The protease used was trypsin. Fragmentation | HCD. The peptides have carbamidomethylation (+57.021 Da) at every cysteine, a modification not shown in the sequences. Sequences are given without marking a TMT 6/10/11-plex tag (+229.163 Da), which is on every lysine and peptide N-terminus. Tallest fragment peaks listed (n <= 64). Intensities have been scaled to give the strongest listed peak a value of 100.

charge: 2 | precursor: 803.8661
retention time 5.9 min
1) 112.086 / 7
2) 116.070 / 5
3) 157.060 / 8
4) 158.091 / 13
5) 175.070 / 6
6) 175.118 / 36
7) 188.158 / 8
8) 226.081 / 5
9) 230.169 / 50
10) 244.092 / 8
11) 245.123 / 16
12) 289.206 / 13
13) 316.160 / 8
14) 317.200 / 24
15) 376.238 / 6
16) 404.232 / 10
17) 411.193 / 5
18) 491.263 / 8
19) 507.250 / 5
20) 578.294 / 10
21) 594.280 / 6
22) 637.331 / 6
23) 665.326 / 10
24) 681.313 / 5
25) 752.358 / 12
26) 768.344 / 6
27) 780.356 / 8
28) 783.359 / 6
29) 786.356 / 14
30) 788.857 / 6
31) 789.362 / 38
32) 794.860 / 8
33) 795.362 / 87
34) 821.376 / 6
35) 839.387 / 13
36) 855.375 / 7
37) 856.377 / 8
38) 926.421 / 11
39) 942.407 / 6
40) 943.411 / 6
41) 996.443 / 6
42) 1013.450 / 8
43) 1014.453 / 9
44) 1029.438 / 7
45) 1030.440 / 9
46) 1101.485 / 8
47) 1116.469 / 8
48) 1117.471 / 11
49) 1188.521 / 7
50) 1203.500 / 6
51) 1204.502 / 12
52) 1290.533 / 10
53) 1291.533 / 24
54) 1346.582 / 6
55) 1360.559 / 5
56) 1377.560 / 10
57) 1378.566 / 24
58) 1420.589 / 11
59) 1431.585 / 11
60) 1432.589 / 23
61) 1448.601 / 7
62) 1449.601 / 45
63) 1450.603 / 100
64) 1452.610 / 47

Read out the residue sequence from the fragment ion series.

The precursor at m/z 803.8661, charge 2+, has a neutral mass of 1605.718 Da.

Series: y; read from: C-terminus; start: water plus a proton (19.018):
y1 175.118: +156.100 = R
y ion 507.250: +332.132 = a gap (residues unknown)
y ion 594.280: +87.030 = S
y ion 681.313: +87.033 = S
y ion 768.344: +87.031 = S
y ion 855.375: +87.031 = S
y ion 942.407: +87.032 = S
y ion 1029.438: +87.031 = S
y ion 1116.469: +87.031 = S
y ion 1203.500: +87.031 = S
y ion 1290.533: +87.033 = S
Interval from the last y ion to the full peptide (MH+): 316.19 = S with the terminal +229.16

b ladder as read from the N-terminus, with a proton (1.007) as the base:
b1 317.200: +316.193 = S with the terminal +229.16
b2 404.232: +87.032 = S
b3 491.263: +87.031 = S
b4 578.294: +87.031 = S
b5 665.326: +87.032 = S
b6 752.358: +87.032 = S
b7 839.387: +87.029 = S
b8 926.421: +87.034 = S
b9 1013.450: +87.029 = S

These steps get as far as SSSSSSSSSS(332.132 Da)R, leaving the gaps open.

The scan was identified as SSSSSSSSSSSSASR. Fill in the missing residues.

332.132 = SSAS (calculated 332.133)
Whole peptide: calculated 1605.728 Da, measured 1605.718.

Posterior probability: 0.99
Peak identities:
* 175.118 = y1
* 507.250 = y5
* 594.280 = y6
* 681.313 = y7
* 768.344 = y8
* 855.375 = y9
* 942.407 = y10
* 1029.438 = y11
* 1116.469 = y12
* 1203.500 = y13
* 1290.533 = y14
* 317.200 = b1
* 404.232 = b2
* 491.263 = b3
* 578.294 = b4
* 665.326 = b5
* 752.358 = b6
* 839.387 = b7
* 926.421 = b8
* 1013.450 = b9
* 158.091 = y1-NH3
* 245.123 = y2-NH3
* 316.160 = y3-NH3
* 821.376 = b7-H2O
* 289.206 = a1
* 376.238 = a2
* 637.331 = a5
* 794.860 = precursor-H2O^2+
* 112.086 = imm R-NH3
* 230.169 = intact tag
* 943.411 = y10 iso1
* 1014.453 = b9 iso1
* 1030.440 = y11 iso1
* 1117.471 = y12 iso1